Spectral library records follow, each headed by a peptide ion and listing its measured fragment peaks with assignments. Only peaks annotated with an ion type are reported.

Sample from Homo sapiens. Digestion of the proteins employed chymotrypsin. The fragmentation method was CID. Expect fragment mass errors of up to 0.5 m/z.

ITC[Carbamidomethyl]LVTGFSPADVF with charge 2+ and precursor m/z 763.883
470.21,15% [b4-H2O] 548.34,35% [y5]
569.44,15% [b5-H2O] 587.30,50% [b5]
635.27,98% [y6] 636.22,10% [y6+i]
670.25,22% [b6-H2O] 688.33,17% [b6]
745.58,36% [b7] 754.83,15% [precursor-H2O^2]
839.29,42% [y8] 874.44,8% [b8-H2O]
892.48,100% [b8] 940.53,78% [y9]
941.42,19% [y9+i] 979.57,17% [b9]
980.44,11% [b9+i] 1262.61,20% [b12]
Estimated confidence: 99%

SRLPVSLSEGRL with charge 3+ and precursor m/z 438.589
320.72,13% [b6^2] 337.81,10% [y6^2]
345.27,50% [y3] 357.17,6% [b3]
368.42,17% [b7-H2O^2] 377.33,46% [b7^2]
381.19,11% [y7^2] 421.09,100% [b8^2]
432.53,59% [precursor-H2O^3] 474.32,41% [y4]
485.44,36% [b9^2] 553.37,20% [b5]
561.30,68% [y5] 562.25,16% [y5+i]
640.33,13% [b6] 641.43,6% [b6+i]
674.43,8% [y6] 753.47,15% [b7]
Estimated confidence: 99%